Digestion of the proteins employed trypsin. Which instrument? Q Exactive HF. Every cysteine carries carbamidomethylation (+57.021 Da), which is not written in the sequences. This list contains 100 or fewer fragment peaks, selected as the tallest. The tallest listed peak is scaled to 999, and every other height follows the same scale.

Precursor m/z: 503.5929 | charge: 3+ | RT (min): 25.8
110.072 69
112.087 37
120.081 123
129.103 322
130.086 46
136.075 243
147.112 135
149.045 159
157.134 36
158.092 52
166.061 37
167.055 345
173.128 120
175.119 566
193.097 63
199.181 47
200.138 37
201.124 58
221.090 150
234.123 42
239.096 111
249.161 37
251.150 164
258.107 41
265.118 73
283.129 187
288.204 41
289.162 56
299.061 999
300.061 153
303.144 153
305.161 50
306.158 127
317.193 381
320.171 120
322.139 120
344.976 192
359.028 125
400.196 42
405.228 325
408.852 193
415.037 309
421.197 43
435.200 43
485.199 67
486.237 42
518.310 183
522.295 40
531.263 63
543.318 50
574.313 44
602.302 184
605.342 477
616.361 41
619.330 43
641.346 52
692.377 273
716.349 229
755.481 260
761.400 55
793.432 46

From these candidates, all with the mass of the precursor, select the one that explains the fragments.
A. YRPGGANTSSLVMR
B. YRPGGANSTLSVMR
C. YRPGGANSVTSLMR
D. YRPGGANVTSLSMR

Best fit: A
Matches (b and y ions) = 11 for A, 9 for B, 7 for C and 7 for D.

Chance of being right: 99%
Peak annotations: {"175.119": "y1", "306.158": "y2", "405.228": "y3", "518.310": "y4", "605.342": "y5", "692.377": "y6", "793.432": "y7", "320.171": "b2", "531.263": "b5", "602.302": "b6", "716.349": "b7", "158.092": "y1-NH3", "251.150": "y4-NH3(2+)", "303.144": "b2-NH3", "400.196": "b3-NH3", "112.087": "Imm-R-NH3", "136.075": "Imm-Y"}